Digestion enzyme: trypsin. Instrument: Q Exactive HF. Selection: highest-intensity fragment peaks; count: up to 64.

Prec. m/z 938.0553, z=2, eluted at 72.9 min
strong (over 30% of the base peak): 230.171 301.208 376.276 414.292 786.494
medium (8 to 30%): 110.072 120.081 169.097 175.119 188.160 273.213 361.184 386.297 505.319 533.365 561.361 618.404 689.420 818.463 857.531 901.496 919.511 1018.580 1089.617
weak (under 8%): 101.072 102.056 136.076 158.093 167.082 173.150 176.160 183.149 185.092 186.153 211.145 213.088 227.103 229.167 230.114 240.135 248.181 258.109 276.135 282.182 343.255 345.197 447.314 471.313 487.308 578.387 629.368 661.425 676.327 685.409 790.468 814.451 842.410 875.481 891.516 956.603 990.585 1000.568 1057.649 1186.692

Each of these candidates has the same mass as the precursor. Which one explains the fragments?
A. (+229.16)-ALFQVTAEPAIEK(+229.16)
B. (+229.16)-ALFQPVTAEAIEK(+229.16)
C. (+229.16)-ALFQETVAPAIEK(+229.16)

C

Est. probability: 99%
Annotated peaks: Imm-Q (101.072) | Imm-E (102.056) | Imm-F (120.081) | AP internal (169.097) | QE-CO internal (230.114) | cleaved tag (230.171) | APA internal (240.135) | QE internal (258.109) | a1+ (273.213) | FQ internal (276.135) | PAI internal (282.182) | b1+ (301.208) | y1+ (376.276) | a2+ (386.297) | b2+ (414.292) | y2-H2O+ (487.308) | y2+ (505.319) | a3+ (533.365) | b3+ (561.361) | y3+ (618.404) | a4+ (661.425) | b4+ (689.420) | y5+ (786.494) | a5+ (790.468) | b5+ (818.463) | y6+ (857.531) | a6+ (891.516) | b6-H2O+ (901.496) | b6+ (919.511) | y7+ (956.603) | a7+ (990.585) | b7-H2O+ (1000.568) | b7+ (1018.580) | y8+ (1057.649) | b8+ (1089.617) | y9+ (1186.692)